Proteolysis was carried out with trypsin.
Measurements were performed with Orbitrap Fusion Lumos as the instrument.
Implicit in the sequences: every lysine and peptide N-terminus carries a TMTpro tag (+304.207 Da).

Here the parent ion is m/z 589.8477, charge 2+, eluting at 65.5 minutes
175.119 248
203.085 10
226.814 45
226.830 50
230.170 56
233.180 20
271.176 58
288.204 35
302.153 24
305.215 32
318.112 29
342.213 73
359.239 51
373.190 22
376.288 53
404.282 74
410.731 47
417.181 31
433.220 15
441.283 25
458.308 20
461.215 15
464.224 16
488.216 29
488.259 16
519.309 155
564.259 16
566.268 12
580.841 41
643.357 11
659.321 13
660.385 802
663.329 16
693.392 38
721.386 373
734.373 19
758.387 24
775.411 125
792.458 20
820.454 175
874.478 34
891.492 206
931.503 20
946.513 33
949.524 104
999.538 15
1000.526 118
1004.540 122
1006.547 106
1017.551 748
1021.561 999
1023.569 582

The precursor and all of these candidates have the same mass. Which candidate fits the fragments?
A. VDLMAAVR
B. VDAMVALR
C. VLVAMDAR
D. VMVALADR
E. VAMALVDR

VDAMVALR, labeled B. How many b and y ions match? 5 for A, 11 for B, 3 for C, 3 for D and 3 for E.

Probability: 99%
Matched peaks:
mz,ion
175.12,y1
203.09,internal-AM
271.18,y2-NH3
288.20,y2
302.15,internal-AMV
305.22,tag ion
318.11,internal-DAM
342.21,y3-NH3
359.24,y3
373.19,internal-AMVA
376.29,a1
404.28,b1
417.18,internal-DAMV
441.28,y4-NH3
458.31,y4
519.31,b2
580.84,precursor-H2O 2+
643.36,y6-NH3
660.39,y6
693.39,a4
721.39,b4
758.39,y7-NH3
775.41,y7
792.46,a5
820.45,b5
891.49,b6